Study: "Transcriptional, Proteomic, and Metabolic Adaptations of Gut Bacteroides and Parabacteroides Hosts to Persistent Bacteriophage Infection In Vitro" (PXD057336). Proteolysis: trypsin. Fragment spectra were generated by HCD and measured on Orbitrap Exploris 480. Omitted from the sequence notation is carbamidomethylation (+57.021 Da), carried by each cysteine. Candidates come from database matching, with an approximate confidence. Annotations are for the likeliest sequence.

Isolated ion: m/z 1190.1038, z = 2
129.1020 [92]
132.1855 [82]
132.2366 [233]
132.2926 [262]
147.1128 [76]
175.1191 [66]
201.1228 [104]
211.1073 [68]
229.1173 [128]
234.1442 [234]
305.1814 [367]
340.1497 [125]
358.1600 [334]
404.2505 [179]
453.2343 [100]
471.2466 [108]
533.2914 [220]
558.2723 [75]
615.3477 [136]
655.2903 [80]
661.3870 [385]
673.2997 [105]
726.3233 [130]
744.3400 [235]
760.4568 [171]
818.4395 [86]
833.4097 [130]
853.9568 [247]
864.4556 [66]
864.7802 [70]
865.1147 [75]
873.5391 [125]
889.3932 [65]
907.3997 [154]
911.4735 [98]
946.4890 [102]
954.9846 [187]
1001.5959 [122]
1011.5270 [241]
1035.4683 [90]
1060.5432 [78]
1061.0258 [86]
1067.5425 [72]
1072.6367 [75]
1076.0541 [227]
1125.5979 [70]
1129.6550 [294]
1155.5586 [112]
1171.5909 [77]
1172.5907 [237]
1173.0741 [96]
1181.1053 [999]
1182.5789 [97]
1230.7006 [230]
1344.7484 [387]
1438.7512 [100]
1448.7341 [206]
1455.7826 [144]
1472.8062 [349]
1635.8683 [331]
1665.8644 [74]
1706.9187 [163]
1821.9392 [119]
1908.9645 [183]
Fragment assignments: 147.1128 -> y1+ +K, 234.1442 -> y2+ +S, 305.1814 -> y3+ +A, 404.2505 -> y4+ +V, 533.2914 -> y5+ +E, 661.3870 -> y6+ +K, 760.4568 -> y7+ +V, 873.5391 -> y8+ +L, 1001.5959 -> y9+ +Q, 1072.6367 -> y10+ +A, 1129.6550 -> y11+ +G, 1230.7006 -> y12+ +T, 1344.7484 -> y13+ +N, 1472.8062 -> y14+ +Q, 1635.8683 -> y15+ +Y, 818.4395 -> y15++, 1706.9187 -> y16+ +A, 853.9568 -> y16++, 1821.9392 -> y17+ +D, 911.4735 -> y17++, 1908.9645 -> y18+ +S, 954.9846 -> y18++, 1011.5270 -> y19++ +L, 1076.0541 -> y20++ +E, 229.1173 -> b2+ +EV, 358.1600 -> b3+ +E, 471.2466 -> b4+ +L, 558.2723 -> b5+ +S, 673.2997 -> b6+ +D, 744.3400 -> b7+ +A, 907.3997 -> b8+ +Y, 1035.4683 -> b9+ +Q, 129.1020 -> y1-H2O+, 1455.7826 -> y14-NH3+, 1067.5425 -> y20-NH3++, 211.1073 -> b2-H2O+, 340.1497 -> b3-H2O+, 453.2343 -> b4-H2O+, 655.2903 -> b6-H2O+, 726.3233 -> b7-H2O+, 889.3932 -> b8-H2O+, 201.1228 -> a2+, 1181.1053 -> parent-H2O++
Peptide candidates:
1) EVELSDAYQNTGAQLVKEVASK: 99%
Modifications: none
Elemental formula: C102H167N27O38
Calculated mass: 2378.1965 Da
Precursor error: -1.5 ppm
Matched intensity: 77%
Backbone bonds with an ion: 20 of 21
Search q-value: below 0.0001
Source protein: Chaperonin GroEL (groL, A0A414L7M1)
Residues whose order the peaks leave open: E1-V2